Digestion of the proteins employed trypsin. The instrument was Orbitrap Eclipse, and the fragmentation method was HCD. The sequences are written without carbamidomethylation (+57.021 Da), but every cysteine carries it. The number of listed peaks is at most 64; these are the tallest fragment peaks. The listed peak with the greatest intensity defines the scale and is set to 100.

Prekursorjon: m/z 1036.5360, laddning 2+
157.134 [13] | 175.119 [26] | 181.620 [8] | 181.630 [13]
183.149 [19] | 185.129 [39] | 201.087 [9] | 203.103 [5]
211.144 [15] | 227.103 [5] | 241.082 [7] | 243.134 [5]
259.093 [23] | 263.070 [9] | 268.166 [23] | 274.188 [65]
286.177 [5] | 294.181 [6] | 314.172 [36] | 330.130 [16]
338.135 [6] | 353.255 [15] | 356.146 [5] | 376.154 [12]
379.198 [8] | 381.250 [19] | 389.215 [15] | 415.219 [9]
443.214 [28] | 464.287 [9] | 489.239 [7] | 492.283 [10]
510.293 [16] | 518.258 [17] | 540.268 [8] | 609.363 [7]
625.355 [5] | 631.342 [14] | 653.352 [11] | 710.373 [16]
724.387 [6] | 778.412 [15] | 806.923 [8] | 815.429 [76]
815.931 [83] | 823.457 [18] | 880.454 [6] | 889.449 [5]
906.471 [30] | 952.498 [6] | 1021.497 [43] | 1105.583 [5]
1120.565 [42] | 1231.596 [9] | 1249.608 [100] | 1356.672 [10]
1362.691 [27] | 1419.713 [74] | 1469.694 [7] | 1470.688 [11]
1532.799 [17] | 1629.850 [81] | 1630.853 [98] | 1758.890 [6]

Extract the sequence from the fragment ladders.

The neutral mass is 2071.057 Da for the 2+ precursor at m/z 1036.5360.

y-ion series, C-terminus onward, starting at 19.018 (water plus a proton):
y1 175.119: +156.101 = R
y2 274.188: +99.069 = V
y3 389.215: +115.027 = D
y4 518.258: +129.043 = E
y5 631.342: +113.084 = L/I
y6 778.412: +147.070 = F
y7 906.471: +128.059 = Q
y8 1021.497: +115.026 = D
y9 1120.565: +99.068 = V
y10 1249.608: +129.043 = E
y11 1362.691: +113.083 = L/I
y12 1419.713: +57.022 = G
y13 1532.799: +113.086 = L/I
y14 1629.850: +97.051 = P
y15 1758.890: +129.040 = E
From the final y ion to the whole peptide (MH+): 313.17 = a gap, left open

b series read N-terminus first; origin at a proton (1.007):
b2 185.129: +184.122 = a gap that could be A + L/I
b3 314.172: +129.043 = E
b4 443.214: +129.042 = E
b5 540.268: +97.054 = P
b6 653.352: +113.084 = L/I
b7 710.373: +57.021 = G
b8 823.457: +113.084 = L/I
b9 952.498: +129.041 = E

From these steps alone: [184.122]EEPLGLEVDQFLEDVR. Mass does not tell L from I, so L stands for either.

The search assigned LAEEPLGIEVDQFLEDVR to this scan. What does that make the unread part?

The gap of 184.122 is LA, calculated 184.121.
Total: 2071.047 Da calculated, 2071.057 Da from the precursor.

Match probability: 99%
Ions assigned: a2+ (157.134), y1+ (175.119), int PL-CO (183.149), b2+ (185.129), int AE (201.087), int PL (211.144), int EP (227.103), int EE-H2O (241.082), int IE (243.134), int EE (259.093), int PLG (268.166), y2+ (274.188), a3+ (286.177), b3+ (314.172), int AEE (330.130), int EEP-H2O (338.135), int EEP (356.146), int PLGI (381.250), y3+ (389.215), a4+ (415.219), b4+ (443.214), int PLGIE (510.293), y4+ (518.258), b5+ (540.268), int PLGIEV (609.363), a6+ (625.355), y5+ (631.342), b6+ (653.352), b7+ (710.373), y6+ (778.412), y14-NH3++ (806.923), y14++ (815.429), y14++ isotope (815.931), b8+ (823.457), y7-NH3+ (889.449), y7+ (906.471), b9+ (952.498), y8+ (1021.497), y9+ (1120.565), y10-H2O+ (1231.596), y10+ (1249.608), y11+ (1362.691), y12+ (1419.713), y13+ (1532.799), y14+ (1629.850), y14+ isotope (1630.853), y15+ (1758.890)